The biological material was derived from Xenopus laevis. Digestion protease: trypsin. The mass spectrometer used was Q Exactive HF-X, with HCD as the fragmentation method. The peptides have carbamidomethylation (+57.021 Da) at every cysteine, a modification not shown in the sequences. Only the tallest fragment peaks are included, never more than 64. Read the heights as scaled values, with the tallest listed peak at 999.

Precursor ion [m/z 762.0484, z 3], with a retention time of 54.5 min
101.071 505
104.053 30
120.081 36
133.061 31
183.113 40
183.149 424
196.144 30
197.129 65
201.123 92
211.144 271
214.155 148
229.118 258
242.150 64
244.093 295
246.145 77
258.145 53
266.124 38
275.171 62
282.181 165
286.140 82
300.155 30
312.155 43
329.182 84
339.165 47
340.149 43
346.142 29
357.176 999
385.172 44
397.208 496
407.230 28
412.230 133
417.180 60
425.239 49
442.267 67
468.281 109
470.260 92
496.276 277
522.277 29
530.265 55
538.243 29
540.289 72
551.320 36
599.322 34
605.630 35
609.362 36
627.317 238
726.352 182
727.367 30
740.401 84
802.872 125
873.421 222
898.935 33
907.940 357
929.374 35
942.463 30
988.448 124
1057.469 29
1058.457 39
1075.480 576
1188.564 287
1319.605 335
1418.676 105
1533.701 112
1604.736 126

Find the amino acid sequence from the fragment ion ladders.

At charge 3+, a precursor m/z of 762.0484 gives a neutral mass of 2283.123 Da.

For the y series, read from the C-terminus and start from water plus a proton (19.018):
y2 275.171: +256.153 = a gap that could be K + Q
y3 412.230: +137.059 = H
y4 540.289: +128.059 = Q
y? 726.352: +186.063 = a gap that could be W, or A + D, or E + G
y? 873.421: +147.069 = F
y? 988.448: +115.027 = D
y? 1075.480: +87.032 = S
y? 1188.564: +113.084 = L/I
y? 1319.605: +131.041 = M
y? 1418.676: +99.071 = V
y? 1533.701: +115.025 = D
y? 1604.736: +71.035 = A
The last y ion falls 679.39 short of MH+, which corresponds to an unread stretch

b series, N-terminal residue first, counted from a proton (1.007):
b2 229.118: +228.111 = a gap that could be D + L/I, or E + V, or M + P
b3 357.176: +128.058 = Q
b4 470.260: +113.084 = L/I

From b 470.260, y 1604.736 and the neutral mass: 210.14 = a gap that could be L/I + P

Partial sequence: [228.111 Da]QL[210.14 Da]ADVMLSDF[186.063 Da]QH[256.153 Da]. Read L as L or I.

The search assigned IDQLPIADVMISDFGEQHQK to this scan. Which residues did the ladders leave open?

ID weighs 228.111, for the gap of 228.111.
PI weighs 210.137, for the gap of 210.14.
GE weighs 186.064, for the gap of 186.063.
QK weighs 256.154, for the gap of 256.153.
Peptide mass: 2283.121 Da (calculated).

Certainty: almost certain
Assignments:
immonium Q: 101.071
immonium M: 104.053
immonium F: 120.081
internal-LP-CO: 183.149
a2: 201.123
internal-LP: 211.144
internal-QL-CO: 214.155
b2: 229.118
internal-QL: 242.150
internal-DQ: 244.093
y2-NH3: 258.145
internal-QH: 266.124
y2: 275.171
internal-PIA: 282.181
internal-ADV: 286.140
internal-IAD: 300.155
a3: 329.182
b3-H2O: 339.165
b3-NH3: 340.149
internal-DVM: 346.142
b3: 357.176
internal-PIAD: 397.208
y3: 412.230
internal-ADVM: 417.180
a4: 442.267
b4: 470.260
internal-PIADV: 496.276
y4-H2O: 522.277
y9²⁺: 538.243
y4: 540.289
internal-PIADVM: 627.317
y6: 726.352
y14²⁺: 802.872
y7: 873.421
y16-H2O²⁺: 898.935
y16²⁺: 907.940
y8: 988.448
y9-H2O: 1057.469
y9-NH3: 1058.457
y9: 1075.480
y10: 1188.564
y11: 1319.605
y12: 1418.676
y13: 1533.701
y14: 1604.736